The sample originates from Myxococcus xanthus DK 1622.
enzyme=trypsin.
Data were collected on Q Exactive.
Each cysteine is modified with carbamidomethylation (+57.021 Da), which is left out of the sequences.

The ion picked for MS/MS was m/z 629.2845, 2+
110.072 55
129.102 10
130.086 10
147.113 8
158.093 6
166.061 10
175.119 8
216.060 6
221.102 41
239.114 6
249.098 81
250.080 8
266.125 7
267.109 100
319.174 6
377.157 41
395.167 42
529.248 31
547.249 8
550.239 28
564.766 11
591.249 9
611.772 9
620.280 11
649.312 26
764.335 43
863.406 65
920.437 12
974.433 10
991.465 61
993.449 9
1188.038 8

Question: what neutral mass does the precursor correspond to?
First m/z − 1.00728, then × 2: 1256.554 Da.

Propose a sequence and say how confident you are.
1. EHQVDVACSGR | 99%

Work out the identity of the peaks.
Imm-H: 110.072
y1-NH3: 158.093
y1: 175.119
a2: 239.114
b2-H2O: 249.098
internal HQ: 266.125
b2: 267.109
y3: 319.174
b3-H2O: 377.157
b3: 395.167
y5: 550.239
y10 2+: 564.766
b5-H2O: 591.249
precursor-H2O 2+: 620.280
y6: 649.312
y7: 764.335
y8: 863.406
y9-NH3: 974.433
y9: 991.465

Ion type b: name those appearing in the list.
b2 and b3.

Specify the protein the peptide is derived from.
histidine kinase (MXAN_0195, Q1DFU6), residues 863 to 873.

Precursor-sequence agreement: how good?
Calc. m/z 629.2857, error -1.9 ppm.

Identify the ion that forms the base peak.
It is b2 at m/z 267.109: the first 2 residues (EH), charge 1+.